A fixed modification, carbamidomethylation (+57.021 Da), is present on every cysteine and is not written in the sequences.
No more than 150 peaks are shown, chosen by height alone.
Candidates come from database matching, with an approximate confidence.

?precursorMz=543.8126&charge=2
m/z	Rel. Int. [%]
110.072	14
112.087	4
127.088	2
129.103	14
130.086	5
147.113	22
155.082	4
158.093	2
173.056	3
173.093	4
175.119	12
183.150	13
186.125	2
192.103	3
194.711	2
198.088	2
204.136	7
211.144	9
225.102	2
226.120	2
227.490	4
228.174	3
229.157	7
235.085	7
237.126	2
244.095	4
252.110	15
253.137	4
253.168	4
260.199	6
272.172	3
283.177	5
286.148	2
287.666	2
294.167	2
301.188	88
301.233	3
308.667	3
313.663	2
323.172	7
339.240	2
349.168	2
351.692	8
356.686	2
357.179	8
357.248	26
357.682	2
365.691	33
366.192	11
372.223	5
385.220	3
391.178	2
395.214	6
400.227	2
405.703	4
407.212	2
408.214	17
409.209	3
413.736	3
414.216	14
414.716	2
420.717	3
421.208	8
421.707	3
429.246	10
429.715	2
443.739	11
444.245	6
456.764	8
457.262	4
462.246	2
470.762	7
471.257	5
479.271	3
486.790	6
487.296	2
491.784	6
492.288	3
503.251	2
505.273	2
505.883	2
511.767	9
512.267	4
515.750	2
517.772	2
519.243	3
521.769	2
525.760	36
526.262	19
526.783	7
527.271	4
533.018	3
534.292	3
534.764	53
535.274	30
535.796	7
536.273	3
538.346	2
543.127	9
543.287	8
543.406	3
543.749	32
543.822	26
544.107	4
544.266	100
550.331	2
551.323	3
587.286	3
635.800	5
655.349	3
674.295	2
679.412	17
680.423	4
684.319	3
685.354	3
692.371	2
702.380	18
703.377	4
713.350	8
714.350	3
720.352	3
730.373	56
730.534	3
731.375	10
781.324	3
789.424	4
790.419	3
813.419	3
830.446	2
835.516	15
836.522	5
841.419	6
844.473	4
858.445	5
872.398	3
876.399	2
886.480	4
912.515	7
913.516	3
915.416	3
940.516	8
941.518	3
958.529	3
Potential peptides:
1. NHRPPQPLK [very high, 99%]
Modified residues: none; Molecular formula: C48H79N17O12; Intensity explained: 35%; Bonds covered: 7 of 8; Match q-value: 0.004; Neutral mass: 1085.611 Da; Cleavage: one end was not made by the enzyme
Peak annotations:
ion	m/z
Imm-H	110.072
Imm-R-NH3	112.087
y1-H2O	129.103
y1-NH3	130.086
y1	147.113
b2-NH3	235.085
b2	252.110
b4^2+	253.137
y2	260.199
y5-NH3^2+	283.177
internal-PPQ	323.172
y3-H2O	339.240
b6-H2O^2+	356.686
b6-NH3^2+	357.179
y3	357.248
b6-NH3^2+ 13C	357.682
b6^2+	365.691
b6^2+ 13C	366.192
b3-NH3	391.178
b7-NH3^2+	405.703
b3	408.214
b7^2+	414.216
b7^2+ 13C	414.716
b8-NH3^2+	462.246
b8^2+	470.762
internal-RPPQ	479.271
y8^2+	486.790
y8^2+ 13C	487.296
b4	505.273
y6	679.412
a6	702.380
b6-NH3	713.350
b6-NH3 13C	714.350
b6	730.373
b6 13C	731.375
y7	835.516
y7 13C	836.522
a8	912.515
a8 13C	913.516
b8	940.516
b8 13C	941.518

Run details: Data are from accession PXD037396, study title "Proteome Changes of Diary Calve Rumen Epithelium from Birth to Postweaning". The biological source of the sample is Bos taurus. Sample conditions: strain: Holstein; material: rumen epithelium. Digested with trypsin. The mass spectrometer used was Q Exactive HF, with HCD as the fragmentation method.